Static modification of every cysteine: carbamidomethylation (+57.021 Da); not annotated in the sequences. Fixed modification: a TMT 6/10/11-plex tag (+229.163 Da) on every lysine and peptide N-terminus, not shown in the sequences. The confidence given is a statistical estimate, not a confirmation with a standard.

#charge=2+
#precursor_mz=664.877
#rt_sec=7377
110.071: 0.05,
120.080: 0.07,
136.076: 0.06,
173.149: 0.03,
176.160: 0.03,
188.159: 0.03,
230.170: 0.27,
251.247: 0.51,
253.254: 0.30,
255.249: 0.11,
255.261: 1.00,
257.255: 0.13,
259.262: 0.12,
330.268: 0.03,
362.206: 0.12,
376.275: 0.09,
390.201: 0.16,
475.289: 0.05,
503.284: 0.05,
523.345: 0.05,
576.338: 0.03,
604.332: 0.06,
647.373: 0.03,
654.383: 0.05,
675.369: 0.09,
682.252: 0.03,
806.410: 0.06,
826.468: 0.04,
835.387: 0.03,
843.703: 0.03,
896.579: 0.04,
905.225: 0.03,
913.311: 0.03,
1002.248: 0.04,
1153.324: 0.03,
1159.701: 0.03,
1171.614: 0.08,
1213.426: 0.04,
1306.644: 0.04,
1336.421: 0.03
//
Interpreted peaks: 120.080 = imm(F), 230.170 = whole tag, 362.206 = a1, 376.275 = y1, 390.201 = b1, 475.289 = a2, 503.284 = b2, 523.345 = y2, 576.338 = a3, 604.332 = b3, 647.373 = a4, 654.383 = y3, 675.369 = b4, 806.410 = b5, 826.468 = y5
Putative peptide: CITAMFK
Confidence: 99%
Modifications: only the fixed ones | Chemical formula: C54[13C]8H103N11[15N]2O14S2 | Share of listed intensity explained: 30% | Bonds covered: 6 of 6 | Source protein: LIM zinc-binding domain-containing protein (MGAL_10B092248A, A0A8B6FBW2) | Protein positions: 509-515 | Organism: Mytilus galloprovincialis

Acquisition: Organism(s): Mytilus galloprovincialis. Recorded for this sample: run type: fraction series; material: hemocytes; tmt mix: 5 control and 5 Vibrio splendidus infected pools; fraction: high pH fraction 8. Digestion of the proteins employed trypsin. The instrument used was LTQ Orbitrap Elite.